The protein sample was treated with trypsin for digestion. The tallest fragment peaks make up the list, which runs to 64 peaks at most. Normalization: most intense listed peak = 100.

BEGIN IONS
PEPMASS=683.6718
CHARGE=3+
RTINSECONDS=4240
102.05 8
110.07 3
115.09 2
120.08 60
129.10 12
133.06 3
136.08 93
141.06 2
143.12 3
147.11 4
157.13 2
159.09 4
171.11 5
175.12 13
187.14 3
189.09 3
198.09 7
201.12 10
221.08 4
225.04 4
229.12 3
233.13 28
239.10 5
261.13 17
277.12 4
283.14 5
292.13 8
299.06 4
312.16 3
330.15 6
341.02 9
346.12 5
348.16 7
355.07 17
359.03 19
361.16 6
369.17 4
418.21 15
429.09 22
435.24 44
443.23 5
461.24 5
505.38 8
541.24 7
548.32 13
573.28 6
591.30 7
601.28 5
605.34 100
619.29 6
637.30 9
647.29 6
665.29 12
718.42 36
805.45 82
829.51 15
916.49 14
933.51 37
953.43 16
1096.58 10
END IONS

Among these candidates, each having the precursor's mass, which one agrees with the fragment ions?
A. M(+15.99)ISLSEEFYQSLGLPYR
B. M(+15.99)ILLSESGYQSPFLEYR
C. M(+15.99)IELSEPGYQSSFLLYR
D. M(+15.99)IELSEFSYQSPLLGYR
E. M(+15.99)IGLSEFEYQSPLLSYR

A fits best. Matched b and y ion counts: 12 for A, 2 for B, 2 for C, 7 for D and 2 for E.

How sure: confident
Fragment assignments: 175.12 = y1+ | 435.24 = y3+ | 548.32 = y4+ | 605.34 = y5+ | 718.42 = y6+ | 805.45 = y7+ | 933.51 = y8+ | 1096.58 = y9+ | 261.13 = b2+ | 348.16 = b3+ | 461.24 = b4+ | 953.43 = b8+ | 418.21 = y3-NH3+ | 916.49 = y8-NH3+ | 330.15 = b3-H2O+ | 443.23 = b4-H2O+ | 233.13 = a2+ | 143.12 = LG-CO internal | 171.11 = LG internal | 201.12 = IS internal | 277.12 = EF internal | 292.13 = YQ internal | 346.12 = SEE internal | 102.05 = imm. E | 120.08 = imm. F | 136.08 = imm. Y